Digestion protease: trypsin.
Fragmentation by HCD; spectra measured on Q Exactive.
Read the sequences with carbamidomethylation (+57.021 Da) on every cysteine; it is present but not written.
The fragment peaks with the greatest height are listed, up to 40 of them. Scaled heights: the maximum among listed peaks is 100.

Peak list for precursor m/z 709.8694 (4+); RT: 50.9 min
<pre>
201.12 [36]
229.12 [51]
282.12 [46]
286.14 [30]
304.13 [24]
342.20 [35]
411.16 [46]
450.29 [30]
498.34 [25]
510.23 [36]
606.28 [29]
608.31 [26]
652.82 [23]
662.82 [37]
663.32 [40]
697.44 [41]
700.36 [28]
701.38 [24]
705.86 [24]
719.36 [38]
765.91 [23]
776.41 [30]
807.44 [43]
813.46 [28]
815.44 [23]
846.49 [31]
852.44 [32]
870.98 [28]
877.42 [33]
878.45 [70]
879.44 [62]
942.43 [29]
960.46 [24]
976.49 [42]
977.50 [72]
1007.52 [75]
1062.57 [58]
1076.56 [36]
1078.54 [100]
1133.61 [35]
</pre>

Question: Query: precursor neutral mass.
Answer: Take the m/z, subtract 1.00728, multiply what remains by 4, and you get 2835.448 Da.

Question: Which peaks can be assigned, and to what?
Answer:
450.29,y3 +FRK
807.44,y6 +VEE
1007.52,y8 +EA
1078.54,y9 +A
608.31,y10++ +H
700.36,y12++ +LA
813.46,y14++ +LL
776.41,y20+++
852.44,y22+++ +EV
282.12,b3 +SGH
411.16,b4 +E
510.23,b5 +V
960.46,b9
606.28,b11++ +HN
662.82,b12++ +L
719.36,b13++ +L
942.43,b9-H2O
201.12,int. TV
229.12,int. EV
663.32,b12++ M+1

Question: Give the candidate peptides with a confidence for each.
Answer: {"SGHEVYTVSHNLLLAHAEAVEEFRK": 0.90}

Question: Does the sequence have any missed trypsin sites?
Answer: 1, namely after R24.

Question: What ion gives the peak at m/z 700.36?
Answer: The peak at m/z 700.36 is assigned to y12++, which represents the last 12 residues (LAHAEAVEEFRK), charge 2+.

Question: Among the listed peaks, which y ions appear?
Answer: y3, y6, y8, y9, y10, y12, y14, y20 and y22.

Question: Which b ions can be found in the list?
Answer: b3, b4, b5, b9, b11, b12 and b13.